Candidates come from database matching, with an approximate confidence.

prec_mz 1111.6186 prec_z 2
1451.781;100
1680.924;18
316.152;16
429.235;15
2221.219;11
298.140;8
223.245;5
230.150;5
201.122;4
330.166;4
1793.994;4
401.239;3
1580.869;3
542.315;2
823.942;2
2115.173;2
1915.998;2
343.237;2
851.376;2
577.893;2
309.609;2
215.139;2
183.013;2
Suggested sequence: VSEIITKPFNFAQFLNVVR
Confidence: 60%
Neutral mass: 2221.223 Da
Ions assigned: 1451.781 -> y(12), 1680.924 -> y(14), 1793.994 -> y(15), 316.152 -> b(3), 429.235 -> b(4), 542.315 -> b(5), 298.140 -> b(3)-H2O, 401.239 -> a(4), 215.139 -> internal IT, 230.150 -> internal TK, 330.166 -> internal SEI, 343.237 -> internal ITK

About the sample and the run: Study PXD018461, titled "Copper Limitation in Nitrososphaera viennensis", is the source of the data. In terms of species, the sample is from Nitrososphaera viennensis EN76. Experimental condition: strain: EN76; material: cells; treatment: copper limitation (TETA chelator); time: 13 days; extract: TRIzol protein extract. Digestion: trypsin. Note that the instrument was Q Exactive Plus. The software merged each recognised isotope cluster into one peak at charge 1.